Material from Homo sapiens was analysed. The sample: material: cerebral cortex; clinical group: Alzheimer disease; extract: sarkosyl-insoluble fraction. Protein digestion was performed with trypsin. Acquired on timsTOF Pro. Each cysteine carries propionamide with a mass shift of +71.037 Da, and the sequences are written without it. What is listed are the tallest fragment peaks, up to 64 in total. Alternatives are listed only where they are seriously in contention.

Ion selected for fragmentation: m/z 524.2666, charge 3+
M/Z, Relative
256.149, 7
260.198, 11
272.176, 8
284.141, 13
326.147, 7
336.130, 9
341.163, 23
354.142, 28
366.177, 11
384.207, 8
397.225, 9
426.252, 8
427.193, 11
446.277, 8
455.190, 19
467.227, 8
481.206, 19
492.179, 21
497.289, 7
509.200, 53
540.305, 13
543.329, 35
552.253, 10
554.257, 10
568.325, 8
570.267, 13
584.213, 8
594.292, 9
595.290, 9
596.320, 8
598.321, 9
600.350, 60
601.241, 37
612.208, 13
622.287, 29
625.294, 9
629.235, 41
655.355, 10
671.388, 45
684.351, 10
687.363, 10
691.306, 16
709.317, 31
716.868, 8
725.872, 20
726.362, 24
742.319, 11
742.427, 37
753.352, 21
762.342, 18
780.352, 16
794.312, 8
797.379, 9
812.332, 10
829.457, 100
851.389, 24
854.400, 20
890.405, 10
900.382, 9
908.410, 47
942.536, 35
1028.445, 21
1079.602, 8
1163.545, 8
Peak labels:
- y2, 260.198
- TDH-H2O internal, 336.130
- GPW internal, 341.163
- TDH internal, 354.142
- DHI internal, 366.177
- PWL internal, 397.225
- y3, 446.277
- TTDH internal, 455.190
- TDHI internal, 467.227
- b4, 492.179
- y10^2, 540.305
- y4, 543.329
- y5, 600.350
- a5, 601.241
- b5, 629.235
- y6, 671.388
- b6, 742.319
- y7, 742.427
- y8, 829.457
- b8, 900.382
- y9, 942.536
- b10, 1028.445
- y10, 1079.602
Proposed peptide: CTTDHISAAGPWLK (99%)
Modifications: only the fixed ones | Formula: C69H107N19O21S | Precursor mass error: +10.8 ppm | Explained intensity: 50% | Backbone bonds with an ion: 9 of 13 | Source protein: Aconitate hydratase, mitochondrial (ACO2, Q99798) | Location: 592-605 | Observed mass: 1569.778 Da